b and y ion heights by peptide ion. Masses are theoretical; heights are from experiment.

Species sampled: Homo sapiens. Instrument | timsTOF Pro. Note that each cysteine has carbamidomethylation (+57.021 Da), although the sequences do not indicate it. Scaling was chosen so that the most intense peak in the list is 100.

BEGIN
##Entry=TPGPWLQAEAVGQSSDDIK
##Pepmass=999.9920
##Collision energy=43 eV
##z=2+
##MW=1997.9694
260.197; 74 [y2]
375.224; 57 [y3]
490.251; 64 [y4]
539.261; 66 [b5]
577.283; 78 [y5]
652.345; 100 [b6]
664.315; 74 [y6]
780.404; 65 [b7]
792.373; 97 [y7]
849.395; 68 [y8]
851.441; 54 [b8]
948.463; 56 [y9]
980.484; 55 [b9]
1019.500; 62 [y10]
1051.521; 67 [b10]
1148.543; 57 [y11]
1150.589; 44 [b11]
1207.611; 16 [b12]
1219.580; 43 [y12]
1335.669; 24 [b13]
1347.639; 89 [y13]
1422.701; 70 [b14]
1460.723; 49 [y14]
END

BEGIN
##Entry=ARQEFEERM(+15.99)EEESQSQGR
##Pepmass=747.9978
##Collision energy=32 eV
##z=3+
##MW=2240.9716
228.146; 59 [b2]
447.231; 59 [y4]
485.247; 82 [b4]
575.290; 53 [y5]
597.272; 100 [b9++]
662.322; 14 [y6]
741.318; 91 [y12++]
761.358; 55 [b6]
791.364; 47 [y7]
920.407; 68 [y8]
1007.924; 58 [y16++]
END

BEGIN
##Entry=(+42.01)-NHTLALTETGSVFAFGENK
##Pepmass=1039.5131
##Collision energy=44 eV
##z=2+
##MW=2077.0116
261.156; 71 [y2]
395.167; 63 [b3]
447.220; 100 [y4]
508.251; 10 [b4]
579.289; 54 [b5]
594.288; 56 [y5]
665.325; 22 [y6]
692.373; 85 [b6]
793.420; 58 [b7]
812.394; 55 [y7]
922.463; 37 [b8]
998.494; 25 [y9]
1023.511; 28 [b9]
1055.516; 21 [y10]
1080.532; 43 [b10]
1156.563; 60 [y11]
1167.564; 31 [b11]
1285.606; 37 [y12]
1386.654; 31 [y13]
1484.738; 27 [b14]
1499.738; 48 [y14]
1570.775; 28 [y15]
END

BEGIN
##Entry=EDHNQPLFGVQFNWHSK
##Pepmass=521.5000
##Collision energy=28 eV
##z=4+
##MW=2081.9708
371.204; 100 [y3]
382.136; 56 [b3]
496.179; 42 [b4]
551.775; 12 [y9++]
557.283; 65 [y4]
624.237; 67 [b5]
671.326; 69 [y5]
721.290; 65 [b6]
818.394; 80 [y6]
END

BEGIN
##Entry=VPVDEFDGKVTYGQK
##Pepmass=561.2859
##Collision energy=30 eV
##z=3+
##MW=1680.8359
332.193; 59 [y3]
348.190; 63 [y6++]
440.748; 80 [y8++]
494.243; 49 [b9++]
495.256; 57 [y4]
540.266; 39 [b5]
571.796; 100 [y10++]
596.304; 96 [y5]
636.317; 50 [y11++]
687.335; 42 [b6]
693.830; 66 [y12++]
695.372; 57 [y6]
743.365; 56 [y13++]
791.891; 81 [y14++]
823.467; 10 [y7]
880.489; 50 [y8]
987.478; 43 [b9]
995.516; 48 [y9]
1142.584; 45 [y10]
1386.654; 21 [y12]
END

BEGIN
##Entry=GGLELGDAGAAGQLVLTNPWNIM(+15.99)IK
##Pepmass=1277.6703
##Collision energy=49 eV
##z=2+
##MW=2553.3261
357.177; 74 [b4]
407.232; 77 [y3]
470.261; 73 [b5]
520.316; 47 [y4]
634.359; 75 [y5]
713.346; 34 [b8]
770.368; 78 [b9]
841.405; 100 [b10]
912.442; 81 [b11]
917.491; 71 [y7]
1031.534; 16 [y8]
1097.522; 58 [b13]
1132.582; 38 [y9]
1245.666; 40 [y10]
1309.675; 51 [b15]
1344.734; 62 [y11]
1457.818; 40 [y12]
END

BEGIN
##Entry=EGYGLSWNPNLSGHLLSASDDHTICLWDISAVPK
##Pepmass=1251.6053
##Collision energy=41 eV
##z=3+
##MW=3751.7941
244.166; 68 [y2]
343.234; 29 [y3]
520.240; 71 [b5]
614.387; 56 [y6]
770.403; 48 [y13++]
793.352; 31 [b7]
827.917; 85 [y14++]
964.465; 49 [y17++]
1007.981; 83 [y18++]
1028.578; 10 [y9]
1189.594; 53 [y21++]
1226.562; 46 [b23++]
1231.574; 22 [b11]
1301.692; 40 [y11]
1419.661; 100 [b26++]
1423.711; 39 [y26++]
1480.732; 50 [y27++]
END

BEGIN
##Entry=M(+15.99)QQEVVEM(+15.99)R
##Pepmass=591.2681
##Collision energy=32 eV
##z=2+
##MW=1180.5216
276.101; 44 [b2]
322.154; 45 [y2]
404.160; 69 [b3]
451.197; 77 [y3]
533.202; 55 [b4]
550.265; 100 [y4]
632.271; 55 [b5]
649.334; 51 [y5]
731.339; 27 [b6]
778.376; 81 [y6]
906.435; 62 [y7]
1034.494; 42 [y8]
END

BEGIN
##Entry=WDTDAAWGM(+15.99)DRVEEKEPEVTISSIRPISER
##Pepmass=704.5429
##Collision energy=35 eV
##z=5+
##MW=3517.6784
302.114; 56 [b2]
304.162; 43 [y2]
403.161; 33 [b3]
435.761; 66 [y7++]
479.277; 48 [y8++]
518.188; 28 [b4]
522.793; 44 [y9++]
579.336; 53 [y10++]
589.225; 13 [b5]
601.330; 52 [y5]
629.859; 60 [y11++]
660.262; 25 [b6]
661.267; 15 [b11++]
679.394; 100 [y12++]
743.915; 44 [y13++]
792.441; 60 [y14++]
856.963; 41 [y15++]
870.516; 20 [y7]
985.531; 41 [y17++]
1044.580; 36 [y9]
1050.053; 14 [y18++]
1157.664; 20 [y10]
END